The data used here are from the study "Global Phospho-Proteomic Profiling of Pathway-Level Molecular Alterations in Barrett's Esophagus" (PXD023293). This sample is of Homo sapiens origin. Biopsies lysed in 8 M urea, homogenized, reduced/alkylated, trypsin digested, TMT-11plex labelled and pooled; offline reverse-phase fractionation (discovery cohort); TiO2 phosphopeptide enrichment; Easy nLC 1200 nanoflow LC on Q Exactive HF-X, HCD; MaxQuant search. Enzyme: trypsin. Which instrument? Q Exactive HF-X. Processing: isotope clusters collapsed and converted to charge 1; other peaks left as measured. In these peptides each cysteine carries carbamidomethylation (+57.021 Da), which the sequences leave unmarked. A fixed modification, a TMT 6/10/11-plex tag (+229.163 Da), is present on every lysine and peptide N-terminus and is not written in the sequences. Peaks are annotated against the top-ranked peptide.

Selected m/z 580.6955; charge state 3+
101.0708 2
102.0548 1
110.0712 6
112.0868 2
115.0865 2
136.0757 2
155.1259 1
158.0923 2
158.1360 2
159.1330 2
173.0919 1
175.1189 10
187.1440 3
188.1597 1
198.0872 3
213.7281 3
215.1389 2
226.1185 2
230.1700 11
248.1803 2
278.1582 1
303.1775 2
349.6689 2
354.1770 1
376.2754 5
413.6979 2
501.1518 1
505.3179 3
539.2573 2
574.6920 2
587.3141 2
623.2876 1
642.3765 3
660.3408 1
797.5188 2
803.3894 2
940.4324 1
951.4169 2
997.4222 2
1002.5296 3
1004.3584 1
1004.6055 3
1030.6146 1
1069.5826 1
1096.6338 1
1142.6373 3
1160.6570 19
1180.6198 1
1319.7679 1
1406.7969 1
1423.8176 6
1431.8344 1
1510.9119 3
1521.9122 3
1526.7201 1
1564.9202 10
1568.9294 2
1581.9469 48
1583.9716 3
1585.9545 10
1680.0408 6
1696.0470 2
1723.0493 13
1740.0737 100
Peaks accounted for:
- 175.1189: y_1
- 1096.6338: y_8
- 158.0923: y_1-17
- 574.6920: precursor-18^3
- 1740.0737: precursor
- 112.0868: Imm-R-17
- 136.0757: Imm-Y
- 230.1700: cleaved tag
Candidate: GKGYKGVTSR (confidence 60%)
Observed mass: 1739.065 Da